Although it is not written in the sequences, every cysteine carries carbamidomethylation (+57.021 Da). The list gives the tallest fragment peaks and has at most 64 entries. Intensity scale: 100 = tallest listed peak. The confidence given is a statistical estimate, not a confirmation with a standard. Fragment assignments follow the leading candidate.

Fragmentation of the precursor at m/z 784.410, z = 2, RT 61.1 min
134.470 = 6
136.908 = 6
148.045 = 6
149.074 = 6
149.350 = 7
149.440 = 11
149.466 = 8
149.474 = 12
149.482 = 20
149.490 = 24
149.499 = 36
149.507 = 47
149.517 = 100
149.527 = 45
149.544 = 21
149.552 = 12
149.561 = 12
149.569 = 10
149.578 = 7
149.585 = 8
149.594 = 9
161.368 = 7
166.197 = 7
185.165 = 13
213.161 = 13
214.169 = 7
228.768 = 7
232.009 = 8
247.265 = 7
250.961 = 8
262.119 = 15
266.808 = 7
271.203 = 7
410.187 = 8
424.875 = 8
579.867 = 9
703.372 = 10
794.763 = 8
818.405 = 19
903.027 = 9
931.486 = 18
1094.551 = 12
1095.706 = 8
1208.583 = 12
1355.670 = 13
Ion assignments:
  703.37 y6
  818.41 y7
  931.49 y8
  1094.55 y9
  1208.58 y10
  1355.67 y11
  213.16 b2
  185.17 a2
Proposed sequence: VLFNYLDNQNSIK (0.99)
PTMs: none
Elemental formula: C71H110N18O22
Calculated monoisotopic mass: 1566.8042 Da
Share of listed intensity explained: 17%
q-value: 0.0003
Protein: Dynein heavy chain, putative (PBANKA_0507300, A0A509AIQ6)
Measured neutral mass: 1566.805 Da

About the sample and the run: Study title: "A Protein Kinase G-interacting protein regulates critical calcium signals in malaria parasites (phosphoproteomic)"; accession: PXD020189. Material from Plasmodium berghei ANKA was analysed. The study examines how the cGMP-dependent protein kinase PKG controls calcium signals in malaria parasites through its partner protein ICM1. Phosphoproteomic analysis in Plasmodium berghei gametocytes maps a densely phosphorylated ICM1 region whose phosphorylation depends on PKG activity. Sample conditions: strain: ANKA. Enzyme: trypsin. The instrument in this experiment was Orbitrap Fusion Lumos.